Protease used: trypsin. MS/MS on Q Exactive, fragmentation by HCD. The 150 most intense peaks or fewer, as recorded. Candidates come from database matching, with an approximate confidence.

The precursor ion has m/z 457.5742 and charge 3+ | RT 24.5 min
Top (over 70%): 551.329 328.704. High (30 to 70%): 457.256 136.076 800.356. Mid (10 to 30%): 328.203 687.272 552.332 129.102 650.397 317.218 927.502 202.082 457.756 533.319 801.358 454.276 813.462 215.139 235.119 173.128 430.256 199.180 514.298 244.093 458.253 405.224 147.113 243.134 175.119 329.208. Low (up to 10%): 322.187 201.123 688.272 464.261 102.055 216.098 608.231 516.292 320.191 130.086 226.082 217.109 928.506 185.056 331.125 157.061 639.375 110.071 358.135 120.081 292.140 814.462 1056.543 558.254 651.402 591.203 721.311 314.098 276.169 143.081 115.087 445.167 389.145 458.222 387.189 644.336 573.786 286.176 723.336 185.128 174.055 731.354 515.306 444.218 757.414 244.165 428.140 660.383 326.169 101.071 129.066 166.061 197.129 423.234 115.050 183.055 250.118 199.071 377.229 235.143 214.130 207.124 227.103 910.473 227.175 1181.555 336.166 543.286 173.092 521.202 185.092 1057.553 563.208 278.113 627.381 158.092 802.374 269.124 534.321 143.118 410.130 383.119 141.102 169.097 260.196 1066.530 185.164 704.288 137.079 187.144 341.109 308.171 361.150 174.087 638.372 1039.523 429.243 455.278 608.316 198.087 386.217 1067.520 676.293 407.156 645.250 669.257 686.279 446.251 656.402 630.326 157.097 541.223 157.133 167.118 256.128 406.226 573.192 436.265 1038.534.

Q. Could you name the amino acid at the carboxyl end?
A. That is lysine (K).

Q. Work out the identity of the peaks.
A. 102.055 -> immonium E, 110.071 -> immonium H, 129.102 -> y1-18, 130.086 -> y1-17, 136.076 -> immonium Y, 137.079 -> immonium Y iso1, 147.113 -> y1, 173.128 -> a2, 201.123 -> b2, 260.196 -> y2, 276.169 -> y5^2, 292.140 -> internal PHG, 308.171 -> internal HGL, 317.218 -> y3, 331.125 -> internal SNE, 358.135 -> internal NEN, 389.145 -> internal ENY-18, 405.224 -> internal PHGL, 406.226 -> internal PHGL iso1, 407.156 -> internal ENY, 436.265 -> y4-18, 445.167 -> internal SNEN, 454.276 -> y4, 455.278 -> y4 iso1, 521.202 -> internal NENY, 541.223 -> b5-17, 551.329 -> y5, 552.332 -> y5 iso1, 558.254 -> b5, 650.397 -> y6, 651.402 -> y6 iso1, 704.288 -> b6-17, 721.311 -> b6, 802.374 -> b7-18, 813.462 -> y7, 814.462 -> y7 iso1, 910.473 -> y8-17, 927.502 -> y8, 928.506 -> y8 iso1, 1038.534 -> y9-18, 1039.523 -> y9-17, 1056.543 -> y9, 1057.553 -> y9 iso1

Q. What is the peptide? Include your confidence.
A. ISNENYVPHGLK (0.99)